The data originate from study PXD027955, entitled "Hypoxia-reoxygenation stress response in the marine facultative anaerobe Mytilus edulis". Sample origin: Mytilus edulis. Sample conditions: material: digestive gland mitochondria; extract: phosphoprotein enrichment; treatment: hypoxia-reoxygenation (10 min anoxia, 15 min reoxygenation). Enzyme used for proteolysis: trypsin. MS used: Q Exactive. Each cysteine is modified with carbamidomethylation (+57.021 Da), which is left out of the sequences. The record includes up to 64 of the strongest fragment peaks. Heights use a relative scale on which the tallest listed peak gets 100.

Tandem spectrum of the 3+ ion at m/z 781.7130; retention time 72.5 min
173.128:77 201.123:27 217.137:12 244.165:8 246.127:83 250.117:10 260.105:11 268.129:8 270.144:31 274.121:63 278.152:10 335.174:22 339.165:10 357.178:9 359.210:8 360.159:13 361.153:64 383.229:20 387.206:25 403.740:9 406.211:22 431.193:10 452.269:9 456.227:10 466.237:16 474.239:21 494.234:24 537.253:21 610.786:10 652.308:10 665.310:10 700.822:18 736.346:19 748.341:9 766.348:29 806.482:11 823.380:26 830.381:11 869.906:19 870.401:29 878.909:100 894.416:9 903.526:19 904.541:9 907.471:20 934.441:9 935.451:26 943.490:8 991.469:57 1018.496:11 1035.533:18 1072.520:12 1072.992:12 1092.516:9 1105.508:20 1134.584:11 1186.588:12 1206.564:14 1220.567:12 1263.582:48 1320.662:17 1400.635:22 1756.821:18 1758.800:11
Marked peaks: 878.91 -> y18²⁺, 246.13 -> CL-CO internal, 173.13 -> a2, 361.15 -> b3, 274.12 -> CL internal, 991.47 -> y10, 1263.58 -> y13, 870.40 -> y18-NH3²⁺, 201.12 -> b2, 823.38 -> y8, 935.45 -> y19²⁺, 387.21 -> CLI internal, 494.23 -> PTSAH internal, 335.17 -> y3, 1400.64 -> y14, 406.21 -> y4, 537.25 -> y5, 474.24 -> b4, 1105.51 -> y11, 736.35 -> y7, 869.91 -> y18-H2O²⁺, 1756.82 -> y18, 700.82 -> y14²⁺, 1206.56 -> y12, 260.11 -> VC internal, 830.38 -> y17²⁺, 665.31 -> y6, 278.15 -> y2, 456.23 -> b4-H2O, 357.18 -> PTSA internal, 894.42 -> y9, 943.49 -> b9
Leading candidate: TVCLIPTSAHGTNPASAQMAGMK
Match confidence: very strong
Next best: nothing close
PTMs: only the fixed ones
Calculated monoisotopic mass: 2342.1181 Da
Precursor error: -0.4 ppm
Explained intensity: 70%
Bond coverage: 18 of 22
From protein: Glycine cleavage system P protein (MEDL_18607, A0A8S3R8L1)
Location: 625-647
Order not fixed by the main ion series: T1-V2, T7-A9, M22-K23